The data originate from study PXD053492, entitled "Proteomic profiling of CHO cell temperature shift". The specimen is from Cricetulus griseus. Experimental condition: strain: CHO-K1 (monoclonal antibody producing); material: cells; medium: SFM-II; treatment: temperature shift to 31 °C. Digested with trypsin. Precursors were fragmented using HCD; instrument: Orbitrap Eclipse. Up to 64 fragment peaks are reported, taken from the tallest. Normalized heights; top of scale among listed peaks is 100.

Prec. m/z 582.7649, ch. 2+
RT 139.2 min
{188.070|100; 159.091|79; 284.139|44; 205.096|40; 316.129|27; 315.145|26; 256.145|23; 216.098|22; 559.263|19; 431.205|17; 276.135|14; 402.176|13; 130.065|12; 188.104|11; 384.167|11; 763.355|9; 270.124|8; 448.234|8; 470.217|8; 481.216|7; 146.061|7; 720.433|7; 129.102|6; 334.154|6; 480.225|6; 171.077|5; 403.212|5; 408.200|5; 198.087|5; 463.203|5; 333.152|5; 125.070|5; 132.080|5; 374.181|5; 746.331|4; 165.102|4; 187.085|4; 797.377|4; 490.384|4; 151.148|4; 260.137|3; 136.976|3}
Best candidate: NTWPWFQW
Assignment confidence: high
Precursor error: -3.1 ppm
Matched intensity: 68%
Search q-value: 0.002
Measured neutral mass: 1163.515 Da
Termini: one end was not made by the enzyme
Peak identities:
{188.070|100 unassigned; 159.091|79 immonium W; 284.139|44 internal WP; 205.096|40 y1; 316.129|27 y2-NH3; 315.145|26 y2-H2O; 256.145|23 internal WP-CO; 216.098|22 b2; 559.263|19 internal PWFQ; 431.205|17 internal PWF; 276.135|14 internal FQ; 402.176|13 b3; 130.065|12 unassigned; 188.104|11 a2; 384.167|11 b3-H2O; 763.355|9 y5; 270.124|8 unassigned; 448.234|8 unassigned; 470.217|8 internal WPW; 481.216|7 b4-H2O; 146.061|7 unassigned; 720.433|7 unassigned; 129.102|6 unassigned; 334.154|6 internal WF; 480.225|6 y3; 171.077|5 unassigned; 403.212|5 unassigned; 408.200|5 unassigned; 198.087|5 b2-H2O; 463.203|5 y3-NH3; 333.152|5 y2; 125.070|5 unassigned; 132.080|5 unassigned; 374.181|5 a3; 746.331|4 y5-NH3; 165.102|4 unassigned; 187.085|4 y1-H2O; 797.377|4 unassigned; 490.384|4 unassigned; 151.148|4 unassigned; 260.137|3 unassigned; 136.976|3 unassigned}